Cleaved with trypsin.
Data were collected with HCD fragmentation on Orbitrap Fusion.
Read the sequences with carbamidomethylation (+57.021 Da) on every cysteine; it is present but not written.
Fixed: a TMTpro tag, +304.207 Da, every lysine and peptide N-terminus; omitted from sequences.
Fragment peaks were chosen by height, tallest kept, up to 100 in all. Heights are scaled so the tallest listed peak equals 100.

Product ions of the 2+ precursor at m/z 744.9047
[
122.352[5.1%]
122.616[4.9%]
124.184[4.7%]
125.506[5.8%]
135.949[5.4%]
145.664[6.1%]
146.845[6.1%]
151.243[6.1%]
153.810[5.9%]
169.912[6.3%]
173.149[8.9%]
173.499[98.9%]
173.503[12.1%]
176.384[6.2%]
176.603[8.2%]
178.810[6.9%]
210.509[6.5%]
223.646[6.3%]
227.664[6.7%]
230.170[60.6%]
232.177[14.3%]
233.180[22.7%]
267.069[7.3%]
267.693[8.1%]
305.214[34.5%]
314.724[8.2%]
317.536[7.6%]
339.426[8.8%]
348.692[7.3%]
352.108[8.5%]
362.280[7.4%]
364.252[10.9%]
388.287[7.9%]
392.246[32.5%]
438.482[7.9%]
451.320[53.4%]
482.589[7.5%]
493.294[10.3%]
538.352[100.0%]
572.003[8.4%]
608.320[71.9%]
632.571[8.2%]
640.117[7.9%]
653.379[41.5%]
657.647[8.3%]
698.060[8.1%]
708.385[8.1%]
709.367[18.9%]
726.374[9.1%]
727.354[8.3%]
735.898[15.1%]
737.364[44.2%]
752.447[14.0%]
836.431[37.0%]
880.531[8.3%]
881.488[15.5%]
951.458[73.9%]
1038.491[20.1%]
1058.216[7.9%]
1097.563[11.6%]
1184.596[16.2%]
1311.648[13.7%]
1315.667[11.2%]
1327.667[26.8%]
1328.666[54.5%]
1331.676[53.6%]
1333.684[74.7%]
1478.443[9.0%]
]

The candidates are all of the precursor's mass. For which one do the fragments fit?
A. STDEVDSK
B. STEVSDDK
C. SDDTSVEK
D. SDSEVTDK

A fits best. b and y ions matched to peaks: 13 for A, 5 for B, 4 for C and 4 for D.

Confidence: firm
Peak labels: y1 = 451.320, y2 = 538.352, y3 = 653.379, y4 = 752.447, y5 = 881.488, y7 = 1097.563, b1 = 392.246, b2 = 493.294, b3 = 608.320, b4 = 737.364, b5 = 836.431, b6 = 951.458, b7 = 1038.491, a1 = 364.252, a4 = 709.367, p-H2O++ = 735.898, tag ion = 305.214